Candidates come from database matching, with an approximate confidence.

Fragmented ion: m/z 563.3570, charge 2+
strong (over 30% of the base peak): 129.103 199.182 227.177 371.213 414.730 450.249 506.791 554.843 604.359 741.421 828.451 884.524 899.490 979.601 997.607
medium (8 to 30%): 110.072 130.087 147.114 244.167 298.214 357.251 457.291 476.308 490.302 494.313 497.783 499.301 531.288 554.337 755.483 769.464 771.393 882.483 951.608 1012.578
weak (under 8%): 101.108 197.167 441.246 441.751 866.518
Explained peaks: [(147.114, "y1 +K"), (357.251, "y3 +PI"), (755.483, "y6 +LRE"), (884.524, "y7 +E"), (997.607, "y8 +L"), (499.301, "y8(2+)"), (769.464, "b6"), (866.518, "b7 +P"), (979.601, "b8 +I"), (490.302, "b8(2+)"), (129.103, "y1-H2O"), (130.087, "y1-NH3"), (101.108, "a1"), (951.608, "a8"), (554.843, "precursor-NH3(2+)")]
Best candidate: KLELREPIK (99%)
Molecular formula: C51H92N14O14
Calculated mass: 1124.6917 Da
Precursor error: +6.8 ppm
Backbone bonds with an ion: 6 of 8
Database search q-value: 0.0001
Measured neutral mass: 1124.699 Da
Order taken from the database: L4-E6

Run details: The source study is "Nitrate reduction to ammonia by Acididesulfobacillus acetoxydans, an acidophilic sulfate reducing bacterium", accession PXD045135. Taxonomy: Acididesulfobacillus acetoxydans. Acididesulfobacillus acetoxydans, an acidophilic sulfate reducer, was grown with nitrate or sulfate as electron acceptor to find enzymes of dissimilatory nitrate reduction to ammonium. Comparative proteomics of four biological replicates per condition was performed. Recorded for this sample: strain: DSM 29876; material: cells; medium: anoxic basal medium with glycerol and yeast extract; time: mid-exponential phase; treatment: sulfate as electron acceptor (20 mM sulfate). The protease used was trypsin. Spectra were recorded on Orbitrap Exploris 480 using HCD fragmentation.